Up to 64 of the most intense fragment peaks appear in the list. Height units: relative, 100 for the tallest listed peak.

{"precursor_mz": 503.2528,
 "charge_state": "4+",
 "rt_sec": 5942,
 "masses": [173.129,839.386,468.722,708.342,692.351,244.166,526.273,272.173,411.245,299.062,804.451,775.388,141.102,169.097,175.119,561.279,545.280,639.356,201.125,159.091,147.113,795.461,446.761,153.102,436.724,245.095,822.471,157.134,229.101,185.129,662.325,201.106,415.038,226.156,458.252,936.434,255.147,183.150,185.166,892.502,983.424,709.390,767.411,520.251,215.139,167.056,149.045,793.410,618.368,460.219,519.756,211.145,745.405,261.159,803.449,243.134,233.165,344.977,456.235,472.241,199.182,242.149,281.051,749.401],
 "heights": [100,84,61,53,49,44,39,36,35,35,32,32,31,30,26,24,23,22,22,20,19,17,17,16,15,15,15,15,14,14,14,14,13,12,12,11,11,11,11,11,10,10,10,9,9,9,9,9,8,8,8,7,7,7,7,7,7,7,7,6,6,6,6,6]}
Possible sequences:
* M[Oxidation]GLEHIDNGFLQLN[Deamidated]HVR	moderate
* MGLEH[Oxidation]IDNGFLQLN[Deamidated]HVR	very low
Protein's organism: Rattus norvegicus; Measured neutral mass: 2008.982 Da
Fragment ions for the leading candidate:
175.119 y1
411.245 y3
520.251 b5-64
526.273 y4
639.356 y5
767.411 y6
983.424 b9

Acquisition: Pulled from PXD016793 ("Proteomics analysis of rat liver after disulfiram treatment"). Sample from Rattus norvegicus. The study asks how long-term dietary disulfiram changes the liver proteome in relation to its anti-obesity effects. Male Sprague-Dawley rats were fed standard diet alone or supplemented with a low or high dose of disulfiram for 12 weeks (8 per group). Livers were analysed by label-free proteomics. Recorded for this sample: strain: Sprague-Dawley; material: liver; treatment: disulfiram; dose: 100 mg/kg body weight; medium: standard diet; time: 12 weeks. Digestion of the proteins employed trypsin. The measurements used Q Exactive as the mass spectrometer and HCD for fragmentation.